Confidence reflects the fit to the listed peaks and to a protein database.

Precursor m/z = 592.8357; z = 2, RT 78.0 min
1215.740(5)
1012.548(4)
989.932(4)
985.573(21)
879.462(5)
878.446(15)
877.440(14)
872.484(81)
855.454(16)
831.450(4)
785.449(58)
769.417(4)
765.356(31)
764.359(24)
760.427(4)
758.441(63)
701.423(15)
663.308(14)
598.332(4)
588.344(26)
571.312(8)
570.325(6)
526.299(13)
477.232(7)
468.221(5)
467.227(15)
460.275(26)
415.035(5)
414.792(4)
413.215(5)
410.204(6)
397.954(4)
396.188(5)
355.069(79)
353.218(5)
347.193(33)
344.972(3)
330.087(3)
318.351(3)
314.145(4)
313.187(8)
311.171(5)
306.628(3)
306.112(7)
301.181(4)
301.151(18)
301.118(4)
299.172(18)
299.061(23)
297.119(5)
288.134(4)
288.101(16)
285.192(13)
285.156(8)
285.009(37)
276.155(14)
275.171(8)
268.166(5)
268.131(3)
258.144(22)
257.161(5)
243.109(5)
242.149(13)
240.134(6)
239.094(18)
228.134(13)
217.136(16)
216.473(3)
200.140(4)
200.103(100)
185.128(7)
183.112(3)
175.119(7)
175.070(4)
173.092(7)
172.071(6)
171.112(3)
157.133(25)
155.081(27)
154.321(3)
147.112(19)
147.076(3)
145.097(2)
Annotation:
m/z 147.112: y1
m/z 276.155: y2
m/z 347.193: y3
m/z 460.275: y4
m/z 588.344: y5
m/z 701.423: y6
m/z 758.441: y7
m/z 872.484: y8
m/z 985.573: y9
m/z 200.103: b3
m/z 313.187: b4
m/z 258.144: y2-H2O
m/z 570.325: y5-H2O
m/z 571.312: y5-NH3
m/z 855.454: y8-NH3
m/z 410.204: b5-NH3
m/z 467.227: b6-NH3
m/z 285.192: a4
m/z 157.133: int. AL-CO
m/z 171.112: int. GI
m/z 172.071: int. NG
m/z 185.128: int. AL
m/z 200.140: int. LN-CO
m/z 228.134: int. LN
m/z 242.149: int. IQ
m/z 285.156: int. LNG
m/z 299.172: int. ALN
m/z 413.215: int. NGIQ
Suggested sequence: GAALNGIQIAEK (confident)
Elemental formula: C51H89N15O17
Monoisotopic mass: 1183.6561 Da
Mass error: +0.6 ppm
Explained intensity: 51%
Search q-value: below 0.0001
Protein match: Aspartate-semialdehyde dehydrogenase (asd, A0A150WRQ3)
Protein positions: 320-331
Species: Bdellovibrio bacteriovorus
Stretches of unproven order: G1-A3
Further peaks fit a co-eluting peptide: SSMITWSDQK, 2+, precursor 591.78. Ions: b2 175.070, y2 275.171, b3 306.112, y4 477.232, y5 663.308, y6 764.359, y7 877.440

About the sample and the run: Digestion of the proteins employed trypsin. The technique used to fragment the peptides was HCD.